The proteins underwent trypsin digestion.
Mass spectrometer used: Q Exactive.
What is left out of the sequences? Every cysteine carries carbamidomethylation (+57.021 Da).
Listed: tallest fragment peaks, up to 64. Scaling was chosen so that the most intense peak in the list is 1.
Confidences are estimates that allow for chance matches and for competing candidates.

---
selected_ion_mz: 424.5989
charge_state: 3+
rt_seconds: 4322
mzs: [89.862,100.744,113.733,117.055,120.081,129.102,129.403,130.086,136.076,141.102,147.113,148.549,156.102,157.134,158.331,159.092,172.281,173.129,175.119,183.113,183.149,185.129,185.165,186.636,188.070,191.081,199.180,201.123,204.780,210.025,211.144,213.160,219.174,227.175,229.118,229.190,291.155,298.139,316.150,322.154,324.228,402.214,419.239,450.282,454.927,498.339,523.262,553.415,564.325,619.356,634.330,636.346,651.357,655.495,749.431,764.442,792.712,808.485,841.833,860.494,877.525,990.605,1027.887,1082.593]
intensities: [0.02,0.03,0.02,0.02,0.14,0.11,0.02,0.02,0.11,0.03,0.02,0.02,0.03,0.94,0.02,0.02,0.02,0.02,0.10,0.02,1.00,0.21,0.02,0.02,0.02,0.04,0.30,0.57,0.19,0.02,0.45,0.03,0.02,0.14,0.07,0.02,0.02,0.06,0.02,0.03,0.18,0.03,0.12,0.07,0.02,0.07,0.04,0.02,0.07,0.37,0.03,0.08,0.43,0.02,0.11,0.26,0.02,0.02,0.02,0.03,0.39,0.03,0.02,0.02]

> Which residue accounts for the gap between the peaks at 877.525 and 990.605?
The difference is 113.080, which corresponds to leucine or isoleucine (L/I), residue mass 113.084.

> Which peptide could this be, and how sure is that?
ALPILISNFRK 0.99

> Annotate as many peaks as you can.
immonium F at 120.081, y1-H2O at 129.102, y1-NH3 at 130.086, y1 at 147.113, a2 at 157.134, b2 at 185.129, int LPI at 324.228, y3 at 450.282, y4 at 564.325, y5-NH3 at 634.330, y5 at 651.357, y6 at 764.442, y7-NH3 at 860.494, y7 at 877.525, y8 at 990.605